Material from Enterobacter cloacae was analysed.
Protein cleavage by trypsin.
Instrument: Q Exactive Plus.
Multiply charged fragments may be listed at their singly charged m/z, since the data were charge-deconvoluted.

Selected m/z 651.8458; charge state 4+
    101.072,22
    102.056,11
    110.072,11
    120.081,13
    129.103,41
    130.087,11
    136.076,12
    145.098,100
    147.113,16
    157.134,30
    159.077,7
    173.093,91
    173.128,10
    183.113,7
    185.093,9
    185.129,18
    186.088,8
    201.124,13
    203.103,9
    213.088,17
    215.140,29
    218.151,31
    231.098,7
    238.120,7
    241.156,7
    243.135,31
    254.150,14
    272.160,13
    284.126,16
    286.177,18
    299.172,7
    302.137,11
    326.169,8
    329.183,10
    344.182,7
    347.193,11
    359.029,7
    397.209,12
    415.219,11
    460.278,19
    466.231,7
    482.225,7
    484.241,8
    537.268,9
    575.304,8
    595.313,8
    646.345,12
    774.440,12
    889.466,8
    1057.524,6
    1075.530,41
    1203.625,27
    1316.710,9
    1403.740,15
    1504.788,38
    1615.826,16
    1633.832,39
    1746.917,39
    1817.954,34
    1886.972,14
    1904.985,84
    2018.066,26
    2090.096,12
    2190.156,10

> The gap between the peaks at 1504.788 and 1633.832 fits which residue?
Observed difference: 129.044. Matching residue: glutamate (E). Residue mass: 129.043.

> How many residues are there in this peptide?
Peptide length = 25 residues.

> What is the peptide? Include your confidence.
1. TAIETALSALETSLKGEDKADIEAK - 0.99

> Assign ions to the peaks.
102.056 is E immonium, 129.103 is y1-H2O, 130.087 is y1-NH3, 145.098 is a2, 147.113 is y1, 157.134 is internal AI-CO, 159.077 is internal SA, 173.093 is b2, 185.129 is internal AI, 201.124 is y2-NH3, 203.103 is internal ET-CO, 213.088 is internal ET-H2O, 215.140 is internal IE-CO, 218.151 is y2, 231.098 is internal ET, 243.135 is internal IE, 254.150 is internal ALS-H2O, 272.160 is internal ALS, 284.126 is internal ETA-H2O, 286.177 is b3, 302.137 is internal ETA, 326.169 is internal IET-H2O, 329.183 is y3-H2O, 344.182 is internal IET, 347.193 is y3, 397.209 is b4-H2O, 415.219 is b4, 460.278 is y4, 575.304 is y5, 646.345 is y6, 774.440 is y7, 889.466 is y8, 1057.524 is y10-H2O, 1075.530 is y10, 1203.625 is y11, 1316.710 is y12, 1403.740 is y13, 1504.788 is y14, 1615.826 is y15-H2O, 1633.832 is y15, 1746.917 is y16, 1817.954 is y17, 1886.972 is y18-H2O, 1904.985 is y18, 2018.066 is y19, 2190.156 is y21

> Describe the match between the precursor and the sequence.
Taking 651.8458 as the calculated m/z, the error equals 0.0 ppm.

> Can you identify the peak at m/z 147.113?
m/z 147.113 is labelled y1, which refers to the last residue (K), charge 1+.

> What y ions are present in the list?
y1, y2, y3, y4, y5, y6, y7, y8, y10, y11, y12, y13, y14, y15, y16, y17, y18, y19 and y21.